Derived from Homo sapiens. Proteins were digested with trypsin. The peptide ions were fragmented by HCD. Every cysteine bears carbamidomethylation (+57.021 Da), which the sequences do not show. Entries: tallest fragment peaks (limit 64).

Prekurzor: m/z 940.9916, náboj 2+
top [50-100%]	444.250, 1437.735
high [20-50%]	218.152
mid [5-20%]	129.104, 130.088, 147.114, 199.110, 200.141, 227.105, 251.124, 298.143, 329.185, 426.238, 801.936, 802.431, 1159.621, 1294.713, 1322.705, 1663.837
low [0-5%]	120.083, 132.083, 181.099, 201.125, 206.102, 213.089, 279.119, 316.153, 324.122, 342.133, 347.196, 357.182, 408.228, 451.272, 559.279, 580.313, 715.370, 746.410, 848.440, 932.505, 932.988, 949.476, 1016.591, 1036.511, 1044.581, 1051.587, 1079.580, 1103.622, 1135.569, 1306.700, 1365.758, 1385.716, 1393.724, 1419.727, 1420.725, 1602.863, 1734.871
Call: MFPTIRVSFSGVDPEAK
Chance of being right: 99%
Precursor mass error: +9.8 ppm
Backbone bonds with an ion: 11 of 16
Protein match: T-box transcription factor TBX20 (TBX20, Q9UMR3)
Residues: 129-145
Neutral mass: 1879.969 Da
What each peak is:
mz,ion
444.250,y_4
1437.735,b_13
218.152,y_2
227.105,int. PE
298.143,int. PEA
129.104,y_1-H2O
251.124,a_2
199.110,int. PT
802.431,y_15++ iso1
200.141,y_2-H2O
801.936,y_15++
147.114,y_1
329.185,y_3-H2O
1663.837,b_15
130.088,y_1-NH3
1322.705,b_12
1294.713,a_12
426.238,y_4-H2O
559.279,y_5
1602.863,y_15
746.410,b_6
347.196,y_3
932.505,b_8
279.119,b_2
1420.725,b_13-H2O iso1
1419.727,b_13-H2O
342.133,int. DPE
1734.871,b_16
120.083,imm. F
1036.511,y_10
715.370,y_7
949.476,y_9
201.125,y_2-NH3
213.089,int. DP
1079.580,b_9
324.122,int. DPE-H2O
1051.587,a_9
181.099,int. PT-H2O
1135.569,y_11